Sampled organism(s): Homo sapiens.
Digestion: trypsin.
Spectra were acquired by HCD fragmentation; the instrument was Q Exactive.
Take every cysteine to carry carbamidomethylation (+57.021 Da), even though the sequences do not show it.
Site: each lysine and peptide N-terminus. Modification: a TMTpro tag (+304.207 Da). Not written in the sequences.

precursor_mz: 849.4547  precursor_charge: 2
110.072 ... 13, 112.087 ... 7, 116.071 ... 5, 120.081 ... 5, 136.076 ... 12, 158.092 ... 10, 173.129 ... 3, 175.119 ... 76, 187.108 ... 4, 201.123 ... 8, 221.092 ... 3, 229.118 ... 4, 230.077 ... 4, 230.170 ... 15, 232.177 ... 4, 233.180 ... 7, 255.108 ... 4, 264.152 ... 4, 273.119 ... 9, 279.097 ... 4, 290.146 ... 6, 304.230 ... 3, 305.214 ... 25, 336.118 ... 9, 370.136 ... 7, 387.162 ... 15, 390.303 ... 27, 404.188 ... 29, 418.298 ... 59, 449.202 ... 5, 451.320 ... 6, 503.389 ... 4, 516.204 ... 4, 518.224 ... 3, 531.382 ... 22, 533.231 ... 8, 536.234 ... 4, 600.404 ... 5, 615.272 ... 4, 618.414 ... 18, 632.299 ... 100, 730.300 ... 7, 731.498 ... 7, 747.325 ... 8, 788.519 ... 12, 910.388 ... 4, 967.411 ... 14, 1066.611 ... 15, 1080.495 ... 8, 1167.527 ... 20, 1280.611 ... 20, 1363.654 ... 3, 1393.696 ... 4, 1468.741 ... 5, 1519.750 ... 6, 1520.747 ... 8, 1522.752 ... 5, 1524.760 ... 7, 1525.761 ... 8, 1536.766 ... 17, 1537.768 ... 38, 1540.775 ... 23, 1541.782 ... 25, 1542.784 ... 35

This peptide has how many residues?
12 residues.

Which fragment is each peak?
175.119	y(1)
290.146	y(2)
404.188	y(3)
533.231	y(4)
632.299	y(5)
747.325	y(6)
910.388	y(7)
967.411	y(8)
1080.495	y(9)
1167.527	y(10)
1280.611	y(11)
418.298	b(1)
531.382	b(2)
618.414	b(3)
731.498	b(4)
788.519	b(5)
1066.611	b(7)
158.092	y(1)-NH3
273.119	y(2)-NH3
387.162	y(3)-NH3
516.204	y(4)-NH3
615.272	y(5)-NH3
730.300	y(6)-NH3
600.404	b(3)-H2O
390.303	a(1)
503.389	a(2)
173.129	int IS-CO
201.123	int IS
221.092	int GY
229.118	int VE
230.077	int ND
279.097	int YD
336.118	int GYD
449.202	int LGYD
112.087	immonium R-NH3
136.076	immonium Y
305.214	cleaved tag

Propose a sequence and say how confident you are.
LISLGYDVENDR (confidence 0.99)

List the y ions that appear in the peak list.
y1, y2, y3, y4, y5, y6, y7, y8, y9, y10 and y11.

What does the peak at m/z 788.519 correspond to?
m/z 788.519 is b(5): the first 5 residues (LISLG), charge 1+.